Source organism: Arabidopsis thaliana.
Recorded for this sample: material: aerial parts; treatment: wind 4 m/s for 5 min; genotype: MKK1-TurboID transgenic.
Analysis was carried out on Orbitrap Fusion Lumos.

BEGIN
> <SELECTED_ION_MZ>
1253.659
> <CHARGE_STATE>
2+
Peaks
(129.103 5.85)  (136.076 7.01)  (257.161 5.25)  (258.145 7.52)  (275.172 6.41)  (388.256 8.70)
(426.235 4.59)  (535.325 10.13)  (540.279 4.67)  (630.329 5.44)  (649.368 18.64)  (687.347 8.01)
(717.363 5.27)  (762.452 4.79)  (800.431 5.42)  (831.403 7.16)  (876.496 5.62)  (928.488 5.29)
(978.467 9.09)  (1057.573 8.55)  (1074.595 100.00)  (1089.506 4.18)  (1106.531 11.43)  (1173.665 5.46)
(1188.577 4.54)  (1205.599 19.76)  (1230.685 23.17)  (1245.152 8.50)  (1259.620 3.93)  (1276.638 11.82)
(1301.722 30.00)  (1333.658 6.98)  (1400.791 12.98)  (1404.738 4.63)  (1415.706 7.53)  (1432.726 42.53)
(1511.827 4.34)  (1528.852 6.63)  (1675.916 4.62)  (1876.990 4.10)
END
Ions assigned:
* 275.172 = y(2)
* 388.256 = y(3)
* 535.325 = y(4)
* 649.368 = y(5)
* 762.452 = y(6)
* 876.496 = y(7)
* 1074.595 = y(9)
* 1173.665 = y(10)
* 1230.685 = y(11)
* 1301.722 = y(12)
* 1400.791 = y(13)
* 1528.852 = y(14)
* 1675.916 = y(15)
* 1876.990 = y(17)
* 630.329 = b(5)
* 717.363 = b(6)
* 831.403 = b(7)
* 978.467 = b(8)
* 1106.531 = b(9)
* 1205.599 = b(10)
* 1276.638 = b(11)
* 1333.658 = b(12)
* 1432.726 = b(13)
* 129.103 = y(1)-H2O
* 257.161 = y(2)-H2O
* 258.145 = y(2)-NH3
* 1057.573 = y(9)-NH3
* 1089.506 = b(9)-NH3
* 1188.577 = b(10)-NH3
* 1259.620 = b(11)-NH3
* 1415.706 = b(13)-NH3
* 1404.738 = a(13)
* 1245.152 = precursor-NH3++
* 426.235 = internal PTNI
* 540.279 = internal PTNIN
* 687.347 = internal PTNINF
Best candidate: LKDC[+57.0215]LSNFQVAGVPTNINFLQK, probability 99%
Elemental formula: C112H180N30O33S | Monoisotopic mass: 2505.3050 Da | Share of listed intensity explained: 95% | Cleavages seen: 15 of 21 | Protein: Methylcrotonoyl-CoA carboxylase subunit alpha, mitochondrial (MCCA, Q42523) | Measured neutral mass: 2505.303 Da